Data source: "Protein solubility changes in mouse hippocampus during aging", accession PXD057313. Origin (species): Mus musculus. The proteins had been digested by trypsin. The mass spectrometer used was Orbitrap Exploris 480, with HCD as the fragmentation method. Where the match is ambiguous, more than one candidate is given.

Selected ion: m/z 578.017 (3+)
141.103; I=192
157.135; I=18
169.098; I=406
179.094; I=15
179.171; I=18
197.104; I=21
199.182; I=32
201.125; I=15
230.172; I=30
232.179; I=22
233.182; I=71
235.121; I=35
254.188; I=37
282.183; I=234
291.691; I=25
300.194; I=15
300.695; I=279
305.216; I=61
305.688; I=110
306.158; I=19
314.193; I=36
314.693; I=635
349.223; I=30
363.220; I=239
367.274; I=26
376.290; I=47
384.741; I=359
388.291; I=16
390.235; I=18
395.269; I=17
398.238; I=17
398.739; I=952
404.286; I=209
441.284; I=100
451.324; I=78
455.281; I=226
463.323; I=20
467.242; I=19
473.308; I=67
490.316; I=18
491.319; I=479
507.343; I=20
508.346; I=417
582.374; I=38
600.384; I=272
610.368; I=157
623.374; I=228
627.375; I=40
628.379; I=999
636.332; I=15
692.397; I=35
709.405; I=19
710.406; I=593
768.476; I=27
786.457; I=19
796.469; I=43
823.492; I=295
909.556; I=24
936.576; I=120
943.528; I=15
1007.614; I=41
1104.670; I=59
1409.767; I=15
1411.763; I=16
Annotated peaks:
y1	451.324
y2	508.346
y3	623.374
y4	710.406
y5	823.492
y6	936.576
y7	1007.614
y8	1104.670
b1	404.286
b2	491.319
b3	628.379
b3(2+)	314.693
b4(2+)	363.220
b5	796.469
b5(2+)	398.739
b6	909.556
b6(2+)	455.281
y4-H2O	692.397
b2-H2O	473.308
b3-H2O	610.368
b3-H2O(2+)	305.688
a1	376.290
a2	463.323
a3	600.384
a5	768.476
int(PA-CO)	141.103
int(PA)	169.098
int(LS)	201.125
int(HP)	235.121
int(PAL)	282.183
int(HPA)	306.158
int(PALL)	395.269
cleaved tag	305.216
Proposed peptides: {"(+304.21)-VSHPALLSDGK(+304.21)": "very high, 99%"}
Calculated mass: 1731.0176 Da; Share of listed intensity explained: 84%; From protein: Laminin subunit alpha-1 (Lama1, P19137); Protein positions: 2794-2804; Protein's organism: Mus musculus; Neutral mass: 1731.029 Da; Residues the ladder does not order: none